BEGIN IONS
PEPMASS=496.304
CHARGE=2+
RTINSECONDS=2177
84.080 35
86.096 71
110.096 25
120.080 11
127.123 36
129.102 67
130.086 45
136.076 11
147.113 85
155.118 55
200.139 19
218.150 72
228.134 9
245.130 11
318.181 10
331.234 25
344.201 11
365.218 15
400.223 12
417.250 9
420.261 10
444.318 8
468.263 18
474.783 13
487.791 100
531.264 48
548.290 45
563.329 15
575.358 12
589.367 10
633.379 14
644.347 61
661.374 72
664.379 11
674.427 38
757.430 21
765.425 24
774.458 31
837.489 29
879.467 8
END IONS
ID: [Delta:H(2)C(2)]-KYVMILAK
Reliability: 90%
Calculated monoisotopic mass: 990.5936 Da
Bonds covered: 7 of 7
Order not shown by the fragments: none
Peak labels: 84.080 imm K-17, 86.096 imm L/I, 127.123 a1, 129.102 y1-18, 130.086 y1-17, 136.076 imm Y, 147.113 y1, 155.118 b1, 200.139 y2-18, 218.150 y2, 245.130 int MI, 318.181 b2, 331.234 y3, 344.201 int VMI, 400.223 b3-17, 417.250 b3, 444.318 y4, 487.791 prec-17^2+, 531.264 b4-17, 548.290 b4, 575.358 y5, 633.379 a5, 644.347 b5-17, 661.374 b5, 674.427 y6, 757.430 b6-17, 774.458 b6, 837.489 y7

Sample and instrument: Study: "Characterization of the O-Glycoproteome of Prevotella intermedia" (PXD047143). Species of origin: Prevotella intermedia ATCC 25611 = DSM 20706. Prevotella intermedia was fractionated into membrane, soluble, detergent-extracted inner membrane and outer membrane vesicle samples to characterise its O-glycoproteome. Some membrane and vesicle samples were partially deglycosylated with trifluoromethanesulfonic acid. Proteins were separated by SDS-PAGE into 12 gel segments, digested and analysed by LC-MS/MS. Sample conditions: strain: ATCC 25611. Enzymatic digestion was performed using trypsin. The experiment used Orbitrap Fusion Lumos as its mass spectrometer.